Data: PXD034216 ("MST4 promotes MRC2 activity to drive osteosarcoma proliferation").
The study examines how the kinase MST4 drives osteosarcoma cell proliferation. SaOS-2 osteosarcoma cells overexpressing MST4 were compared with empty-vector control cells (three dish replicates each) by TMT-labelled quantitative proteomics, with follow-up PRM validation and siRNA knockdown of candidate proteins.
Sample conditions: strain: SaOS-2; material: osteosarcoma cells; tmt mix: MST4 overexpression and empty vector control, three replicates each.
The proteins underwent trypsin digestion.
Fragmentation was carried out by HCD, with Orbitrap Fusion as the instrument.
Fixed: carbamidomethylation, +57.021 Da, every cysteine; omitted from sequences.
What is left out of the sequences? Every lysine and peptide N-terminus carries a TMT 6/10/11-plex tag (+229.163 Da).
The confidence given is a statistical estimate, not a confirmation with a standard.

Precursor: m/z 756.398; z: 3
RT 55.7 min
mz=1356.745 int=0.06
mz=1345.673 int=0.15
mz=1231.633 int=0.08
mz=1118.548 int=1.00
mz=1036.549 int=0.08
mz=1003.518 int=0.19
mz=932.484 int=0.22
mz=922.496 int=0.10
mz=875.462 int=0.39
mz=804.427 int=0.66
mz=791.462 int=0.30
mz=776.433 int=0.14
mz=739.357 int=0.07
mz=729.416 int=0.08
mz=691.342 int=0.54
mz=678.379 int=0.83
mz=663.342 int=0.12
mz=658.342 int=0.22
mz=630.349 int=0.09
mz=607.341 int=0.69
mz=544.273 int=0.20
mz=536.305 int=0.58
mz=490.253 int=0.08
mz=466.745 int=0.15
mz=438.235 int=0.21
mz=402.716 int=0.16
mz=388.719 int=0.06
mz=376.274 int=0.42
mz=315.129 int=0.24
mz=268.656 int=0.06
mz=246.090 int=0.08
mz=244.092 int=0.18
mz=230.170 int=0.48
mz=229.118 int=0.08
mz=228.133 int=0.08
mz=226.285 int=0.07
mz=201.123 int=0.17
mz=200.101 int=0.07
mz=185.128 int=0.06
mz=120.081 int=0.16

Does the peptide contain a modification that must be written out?
No, nothing to report.

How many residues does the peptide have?
17 residues.

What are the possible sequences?
PGCFIAGADINMLAACK
Assignment confidence: 99%

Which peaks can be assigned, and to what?
376.274 = y1; 536.305 = y2; 268.656 = y2^2+; 607.341 = y3; 678.379 = y4; 791.462 = y5; 922.496 = y6; 1036.549 = y7; 544.273 = b3; 691.342 = b4; 804.427 = b5; 875.462 = b6; 932.484 = b7; 1003.518 = b8; 1118.548 = b9; 1231.633 = b10; 1345.673 = b11; 663.342 = a4; 776.433 = a5; 185.128 = IA internal; 200.101 = AGA internal; 201.123 = DI-CO internal; 228.133 = IN internal; 229.118 = DI internal; 244.092 = GAD internal; 246.090 = NM internal; 315.129 = AGAD internal; 120.081 = Imm-F; 230.170 = whole tag